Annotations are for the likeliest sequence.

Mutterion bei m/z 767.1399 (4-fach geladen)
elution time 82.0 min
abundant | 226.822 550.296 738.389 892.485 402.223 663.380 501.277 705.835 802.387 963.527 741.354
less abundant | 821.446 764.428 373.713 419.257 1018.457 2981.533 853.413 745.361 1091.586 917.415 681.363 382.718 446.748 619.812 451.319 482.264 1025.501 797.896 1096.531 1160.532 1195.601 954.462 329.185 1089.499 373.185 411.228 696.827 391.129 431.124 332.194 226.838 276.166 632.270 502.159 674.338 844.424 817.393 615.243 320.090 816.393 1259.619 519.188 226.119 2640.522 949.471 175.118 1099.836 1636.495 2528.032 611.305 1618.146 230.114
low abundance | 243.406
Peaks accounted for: y1 +R at 175.12; y2 +T at 276.17; y4 +PQ at 501.28; y6 +PM[+15.9949] at 745.36; y6^2 at 373.19; y7 +G at 802.39; y8 +D at 917.42; y9 +T at 1018.46; y10 +A at 1089.50; y11 +A at 1160.53; b1 +[+304.2071]-N at 419.26; b2 +M at 550.30; b3 +I at 663.38; b4 +T at 764.43; b5 +G at 821.45; b6 +A at 892.49; b7 +A at 963.53; b8 +Q at 1091.59; y6-64 at 681.36; y7-64 at 738.39; y8-64 at 853.41; y9-64 at 954.46; y10-64 at 1025.50; y11-64 at 1096.53; y12-64 at 1195.60; int PQ at 226.12; int QT at 230.11; int M[+15.9949]DG at 320.09; int QM[+15.9949]D at 391.13
Sequence: [+304.2071]-NMITGAAQM[+15.9949]DGAILVVAATDGPM[+15.9949]PQTR - confident
Calculated mass: 3064.5316 Da
Matched intensity: 56%
Bonds covered: 17 of 26
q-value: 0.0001
Measured neutral mass: 3064.530 Da
Stretches of unproven order: M9-V16, P22-M23, P24-Q25

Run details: Enzyme: trypsin. Analysis was carried out on Orbitrap Fusion Lumos.